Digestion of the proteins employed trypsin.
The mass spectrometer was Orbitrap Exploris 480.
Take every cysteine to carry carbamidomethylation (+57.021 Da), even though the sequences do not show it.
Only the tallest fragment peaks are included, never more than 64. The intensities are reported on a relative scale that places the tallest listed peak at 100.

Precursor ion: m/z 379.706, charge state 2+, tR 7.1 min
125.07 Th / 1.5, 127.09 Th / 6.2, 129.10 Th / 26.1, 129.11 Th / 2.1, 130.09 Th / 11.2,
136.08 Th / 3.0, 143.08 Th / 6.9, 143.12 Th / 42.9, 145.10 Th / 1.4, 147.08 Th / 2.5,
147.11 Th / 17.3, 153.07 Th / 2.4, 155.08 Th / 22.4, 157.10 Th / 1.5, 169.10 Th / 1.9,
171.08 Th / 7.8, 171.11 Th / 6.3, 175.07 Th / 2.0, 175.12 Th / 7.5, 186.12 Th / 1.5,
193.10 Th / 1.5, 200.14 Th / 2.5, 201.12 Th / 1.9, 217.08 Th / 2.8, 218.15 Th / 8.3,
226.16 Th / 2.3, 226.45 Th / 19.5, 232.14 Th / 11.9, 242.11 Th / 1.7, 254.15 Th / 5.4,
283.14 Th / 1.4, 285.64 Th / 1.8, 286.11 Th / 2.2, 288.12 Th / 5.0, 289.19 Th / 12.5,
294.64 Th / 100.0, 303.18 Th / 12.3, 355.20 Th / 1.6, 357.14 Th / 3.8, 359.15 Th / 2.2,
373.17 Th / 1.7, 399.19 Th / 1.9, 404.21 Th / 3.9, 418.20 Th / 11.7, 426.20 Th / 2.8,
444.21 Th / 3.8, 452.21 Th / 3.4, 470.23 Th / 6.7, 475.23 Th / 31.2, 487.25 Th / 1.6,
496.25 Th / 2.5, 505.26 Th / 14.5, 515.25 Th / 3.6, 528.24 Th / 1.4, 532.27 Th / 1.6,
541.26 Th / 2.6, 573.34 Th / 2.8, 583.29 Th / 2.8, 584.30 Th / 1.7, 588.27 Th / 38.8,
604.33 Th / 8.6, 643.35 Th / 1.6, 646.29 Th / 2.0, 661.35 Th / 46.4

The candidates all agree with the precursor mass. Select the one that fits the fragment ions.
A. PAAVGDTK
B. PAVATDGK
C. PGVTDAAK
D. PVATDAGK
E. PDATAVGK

Answer C: PGVTDAAK. Ion matches (b and y): 3 for A, 3 for B, 12 for C, 2 for D and 2 for E.

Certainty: 99%
Annotation: 661.35 = y7, 129.10 = y1-H2O, 155.08 = b2, 147.11 = y1, 505.26 = y5, 289.19 = y3, 130.09 = y1-NH3, 604.33 = y6, 218.15 = y2, 470.23 = b5, 127.09 = a2, 254.15 = b3, 288.12 = int(TDA), 404.21 = y4, 452.21 = b5-H2O, 541.26 = b6, 200.14 = y2-H2O, 226.16 = a3, 359.15 = int(TDAA), 201.12 = y2-NH3, 373.17 = int(GVTD), 355.20 = b4, 487.25 = y5-H2O, 643.35 = y7-H2O